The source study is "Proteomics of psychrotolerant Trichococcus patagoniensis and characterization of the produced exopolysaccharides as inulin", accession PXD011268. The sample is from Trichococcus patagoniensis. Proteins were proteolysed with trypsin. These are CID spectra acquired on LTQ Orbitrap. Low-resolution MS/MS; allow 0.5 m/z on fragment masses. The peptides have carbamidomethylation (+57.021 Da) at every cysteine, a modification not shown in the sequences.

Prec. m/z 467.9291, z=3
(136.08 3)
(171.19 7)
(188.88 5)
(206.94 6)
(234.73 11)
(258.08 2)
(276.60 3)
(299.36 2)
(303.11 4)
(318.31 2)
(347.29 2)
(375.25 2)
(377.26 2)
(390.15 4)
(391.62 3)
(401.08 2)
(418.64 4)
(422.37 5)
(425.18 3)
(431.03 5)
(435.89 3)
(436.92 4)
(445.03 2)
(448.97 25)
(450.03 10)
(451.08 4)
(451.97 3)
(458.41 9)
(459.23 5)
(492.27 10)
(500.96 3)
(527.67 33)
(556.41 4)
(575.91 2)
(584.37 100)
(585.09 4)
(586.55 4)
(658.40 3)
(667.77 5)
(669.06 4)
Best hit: AYIALHM(ox)GQLIR - confident, 99%
Modifications: oxidation on M7
Chemical formula: C63H104N18O16S
Share of listed intensity explained: 52%
Cleavages seen: 3 of 11
Source protein: Type IV pilus assembly protein PilM (C8U37_102109, A0A2T5IQB4)
Residues: 99-110
Observed mass: 1400.765 Da
Order not shown by the fragments: A1-Y2, A4-H6, M7-R12
Explained peaks: 527.67: y(9)++; 584.37: y(10)++ +I; 234.73: b(2) +AY; 669.06: b(6); 206.94: a(2); 492.27: y(8)++ or b(9)-H2O++